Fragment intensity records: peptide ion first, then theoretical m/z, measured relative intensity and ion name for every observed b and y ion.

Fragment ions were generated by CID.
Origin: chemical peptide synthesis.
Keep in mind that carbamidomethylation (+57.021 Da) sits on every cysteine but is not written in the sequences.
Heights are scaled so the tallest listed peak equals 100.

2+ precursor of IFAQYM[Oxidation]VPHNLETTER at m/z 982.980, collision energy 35
405.209 1 (y3)
460.255 1 (b4)
506.257 6 (y4)
623.319 2 (b5)
635.299 6 (y5)
748.384 6 (y6)
753.356 6 (y12^2+)
770.354 4 (b6)
817.386 2 (y13^2+)
852.904 11 (y14^2+)
862.427 8 (y7)
869.423 11 (b7)
926.438 3 (y15^2+)
966.475 2 (b8)
999.485 3 (y8)
1096.538 100 (y9)
1103.534 3 (b9)
1195.607 14 (y10)
1217.577 3 (b10)
1330.661 3 (b11)
1342.642 8 (y11)
1459.704 4 (b12)
1505.705 5 (y12)
1790.842 1 (b15)

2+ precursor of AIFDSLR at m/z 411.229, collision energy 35
185.128 23 (b2)
288.203 1 (y2)
319.169 8 (y5^2+)
332.197 4 (b3)
375.235 4 (y3)
447.224 1 (b4)
490.262 9 (y4)
637.330 100 (y5)

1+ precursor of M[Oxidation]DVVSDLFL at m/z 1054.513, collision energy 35
362.138 7 (b3)
461.206 7 (b4)
548.238 3 (b5)
594.313 4 (y5)
663.265 10 (b6)
693.382 6 (y6)
776.349 56 (b7)
792.450 4 (y7)
923.418 100 (b8)

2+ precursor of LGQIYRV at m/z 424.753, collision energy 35
171.113 14 (b2)
274.187 26 (y2)
275.671 3 (y4^2+)
299.171 62 (b3)
339.700 71 (y5^2+)
366.214 84 (b6^2+)
368.211 6 (y6^2+)
412.255 32 (b4)
437.251 100 (y3)
550.335 98 (y4)
575.319 8 (b5)
678.393 20 (y5)
731.420 16 (b6)
735.415 33 (y6)

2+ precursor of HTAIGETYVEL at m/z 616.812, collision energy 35
261.145 15 (y2)
310.151 1 (b3)
360.213 6 (y3)
423.235 5 (b4)
437.209 5 (b8^2+)
480.257 1 (b5)
486.743 32 (b9^2+)
523.276 6 (y4)
551.264 100 (b10^2+)
609.299 6 (b6)
624.324 2 (y5)
710.347 9 (b7)
810.388 3 (y7)
873.410 22 (b8)
972.479 75 (b9)
1101.521 17 (b10)

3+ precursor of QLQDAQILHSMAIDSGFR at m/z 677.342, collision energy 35
242.150 5 (b2)
322.187 5 (y2)
347.680 5 (y6^2+)
370.208 3 (b3)
379.209 8 (y3)
383.198 3 (y7^2+)
448.718 3 (y8^2+)
466.241 47 (y4)
485.235 3 (b4)
524.283 5 (b9^2+)
556.273 7 (b5)
560.764 53 (y10^2+)
567.799 3 (b10^2+)
581.268 44 (y5)
617.306 25 (y11^2+)
633.319 17 (b11^2+)
668.838 71 (b12^2+)
684.331 1 (b6)
694.352 33 (y6)
725.380 7 (b13^2+)
737.877 47 (y13^2+)
765.389 48 (y7)
773.396 89 (y14^2+)
782.893 15 (b14^2+)
797.415 5 (b7)
826.409 6 (b15^2+)
830.909 79 (y15^2+)
854.920 3 (b16^2+)
894.939 100 (y16^2+)
896.429 23 (y8)
910.499 5 (b8)
928.454 3 (b17^2+)
951.481 8 (y17^2+)
983.461 22 (y9)
1047.558 1 (b9)
1120.520 7 (y10)

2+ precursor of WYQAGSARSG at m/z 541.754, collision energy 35
163.071 2 (y2)
303.154 1 (y7^2+)
319.172 9 (y3)
350.150 33 (b2)
367.183 8 (y8^2+)
390.210 12 (y4)
448.715 2 (y9^2+)
460.722 18 (b8^2+)
477.242 15 (y5)
478.208 39 (b3)
504.238 14 (b9^2+)
534.263 85 (y6)
549.246 9 (b4)
605.300 74 (y7)
606.267 22 (b5)
693.299 5 (b6)
733.359 100 (y8)
764.336 3 (b7)
896.422 7 (y9)
920.437 4 (b8)

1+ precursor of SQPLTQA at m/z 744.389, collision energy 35
319.161 2 (y3)
426.235 4 (b4)
527.282 10 (b5)
529.298 100 (y5)
655.341 20 (b6)

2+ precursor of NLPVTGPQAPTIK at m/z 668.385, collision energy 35
228.134 1 (b2)
458.297 5 (y4)
525.303 3 (b5)
554.822 100 (y11^2+)
582.325 2 (b6)
611.364 2 (y12^2+)
754.446 6 (y7)
811.467 9 (y8)
878.473 3 (b9)
912.515 8 (y9)
1108.636 16 (y11)
1189.658 1 (b12)

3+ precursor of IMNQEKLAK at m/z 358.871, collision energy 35
147.113 1 (y1)
218.150 3 (y2)
245.132 6 (b2)
331.234 1 (y3)
415.740 100 (y7^2+)
481.260 98 (y8^2+)
588.372 1 (y5)